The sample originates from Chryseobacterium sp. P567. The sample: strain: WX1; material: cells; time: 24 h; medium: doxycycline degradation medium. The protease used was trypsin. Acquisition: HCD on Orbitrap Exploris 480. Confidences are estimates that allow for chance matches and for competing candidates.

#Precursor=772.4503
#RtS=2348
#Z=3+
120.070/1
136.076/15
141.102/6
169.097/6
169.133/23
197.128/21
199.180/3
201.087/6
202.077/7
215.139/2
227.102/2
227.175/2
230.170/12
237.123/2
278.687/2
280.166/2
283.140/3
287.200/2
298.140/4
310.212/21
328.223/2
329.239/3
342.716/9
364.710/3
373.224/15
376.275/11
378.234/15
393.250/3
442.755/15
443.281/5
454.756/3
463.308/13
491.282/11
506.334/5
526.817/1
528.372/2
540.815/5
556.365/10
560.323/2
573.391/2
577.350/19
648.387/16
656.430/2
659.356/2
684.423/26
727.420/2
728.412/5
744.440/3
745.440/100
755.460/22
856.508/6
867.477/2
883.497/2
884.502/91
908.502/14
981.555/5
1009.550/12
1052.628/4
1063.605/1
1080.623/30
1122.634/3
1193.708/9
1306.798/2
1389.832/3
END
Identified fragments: y1 at 376.275; y2 at 463.308; y3 at 577.350; y4 at 648.387; y5 at 745.440; y5 2+ at 373.224; y6 at 908.502; y6 2+ at 454.756; y7 at 1009.550; y8 at 1122.634; b1 at 329.239; b2 at 443.281; b3 at 556.365; b4 at 684.423; b5 at 755.460; b6 at 884.502; b7 at 981.555; b8 at 1080.623; b9 at 1193.708; b10 at 1306.798; y3-NH3 at 560.323; y5-NH3 at 728.412; y5-NH3 2+ at 364.710; b6-NH3 at 867.477; b8-NH3 at 1063.605; b11-H2O at 1389.832; a3 at 528.372; a4 at 656.430; a6 at 856.508; a8 at 1052.628; int. PA-CO at 141.102; int. PA at 169.097; int. PV-CO at 169.133; int. PV at 197.128; int. LL-CO at 199.180; int. AE at 201.087; int. LT at 215.139; int. EP at 227.102; int. LL at 227.175; int. PAN at 283.140; int. AEP at 298.140; int. PVL at 310.212; int. LLT at 328.223; imm. Y at 136.076; intact tag at 230.170
Match: (tmt)-VNLQAEPVLLTYPANSK(tmt), 0.99
PTMs: a TMT 6/10/11-plex tag on the N-terminus and a TMT 6/10/11-plex tag on K17; Theoretical neutral mass: 2314.3302 Da; Explained intensity: 86%; Order not fixed by the main ion series: none